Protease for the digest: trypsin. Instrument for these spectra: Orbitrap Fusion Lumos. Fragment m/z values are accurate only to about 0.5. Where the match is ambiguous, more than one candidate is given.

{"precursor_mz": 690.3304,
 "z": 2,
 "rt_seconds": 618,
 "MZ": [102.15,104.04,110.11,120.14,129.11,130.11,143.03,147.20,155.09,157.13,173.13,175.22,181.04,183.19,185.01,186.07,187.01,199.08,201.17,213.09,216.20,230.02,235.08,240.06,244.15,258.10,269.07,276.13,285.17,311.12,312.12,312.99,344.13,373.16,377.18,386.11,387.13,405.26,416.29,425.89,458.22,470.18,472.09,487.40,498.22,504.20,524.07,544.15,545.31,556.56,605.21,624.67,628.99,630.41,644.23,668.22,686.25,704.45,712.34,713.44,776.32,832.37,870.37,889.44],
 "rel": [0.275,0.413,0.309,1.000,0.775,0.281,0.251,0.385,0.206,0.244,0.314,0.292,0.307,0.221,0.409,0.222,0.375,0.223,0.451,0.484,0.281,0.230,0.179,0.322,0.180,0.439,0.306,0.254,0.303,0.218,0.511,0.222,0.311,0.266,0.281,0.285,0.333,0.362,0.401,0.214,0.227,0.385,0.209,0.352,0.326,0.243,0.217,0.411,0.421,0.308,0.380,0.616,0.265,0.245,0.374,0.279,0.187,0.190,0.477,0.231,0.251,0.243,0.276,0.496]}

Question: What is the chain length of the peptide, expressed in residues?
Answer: Residue count: 12.

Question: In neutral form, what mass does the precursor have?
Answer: Using (m/z − 1.00728) × 2, the mass is 1378.646 Da.

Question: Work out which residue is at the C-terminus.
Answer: The residue is lysine (K).

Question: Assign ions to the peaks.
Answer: 120.14 -> F immonium | 129.11 -> y1-H2O | 147.20 -> y1 | 201.17 -> a2 | 276.13 -> y2 | 344.13 -> b3 | 405.26 -> y3 | 504.20 -> y4 | 605.21 -> y5 | 704.45 -> y6 | 832.37 -> y7 | 889.44 -> y8

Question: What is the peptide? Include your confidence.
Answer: MPDFGQVTVEEK
Conf.: very high, 99%

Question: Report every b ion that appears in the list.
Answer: b3.

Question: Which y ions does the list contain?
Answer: y1, y2, y3, y4, y5, y6, y7 and y8.